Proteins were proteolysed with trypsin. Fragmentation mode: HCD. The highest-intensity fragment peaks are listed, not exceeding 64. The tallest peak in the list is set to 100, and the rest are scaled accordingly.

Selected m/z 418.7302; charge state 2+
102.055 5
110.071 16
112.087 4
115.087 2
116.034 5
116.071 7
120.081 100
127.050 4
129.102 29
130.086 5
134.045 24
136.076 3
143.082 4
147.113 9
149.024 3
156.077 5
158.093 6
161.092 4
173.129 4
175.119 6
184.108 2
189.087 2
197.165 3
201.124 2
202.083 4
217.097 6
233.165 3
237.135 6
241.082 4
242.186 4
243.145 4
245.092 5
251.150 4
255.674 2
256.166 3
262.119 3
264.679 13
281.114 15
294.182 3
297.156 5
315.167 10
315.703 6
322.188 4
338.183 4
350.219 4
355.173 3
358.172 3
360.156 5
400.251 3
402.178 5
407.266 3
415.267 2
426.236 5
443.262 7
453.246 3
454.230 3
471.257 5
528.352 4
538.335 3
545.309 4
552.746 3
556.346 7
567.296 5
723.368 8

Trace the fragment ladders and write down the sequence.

Given a precursor m/z of 418.7302 and a charge of 2+, the neutral mass equals 835.446 Da.

From a start of water plus a proton (19.018), the y ions read from the C-terminal end:
y1 134.045: +115.027 = D
y2 281.114: +147.069 = F
y ion 723.368: +442.254 = a gap (residues unknown)
Gap between the last y ion and the whole peptide (MH+): 113.09 = L/I

For the b series, read from the N-terminus and start from a proton (1.007):
b2 242.186: +241.179 = perhaps K + L/I (order unknown)
b4 443.262: +201.076 = perhaps N + S (order unknown)
b5 556.346: +113.084 = L/I
From the last b ion to the whole peptide (MH+, less water): 262.10 = perhaps D + F, or M + M (order unknown)

Between the cleavages of b 242.186 and y 723.368, by the precursor mass: 128.09 = K

Result: LK<201.076>LFD, incomplete where a mass is shown. L stands for leucine or isoleucine, which have the same mass.

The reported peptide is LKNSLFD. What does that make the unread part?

201.076 = NS (calculated 201.075)
The whole peptide comes to 835.444 Da, against 835.446 measured.

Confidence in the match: 98%
Marked peaks:
116.034,y1-H2O
120.081,Imm-F
134.045,y1
173.129,internal SL-CO
201.124,internal SL
202.083,internal NS
242.186,b2
243.145,internal KN
281.114,y2
297.156,internal NSL-H2O
315.167,internal NSL
415.267,a4
426.236,b4-NH3
443.262,b4
528.352,a5
538.335,b5-H2O
556.346,b5
723.368,y6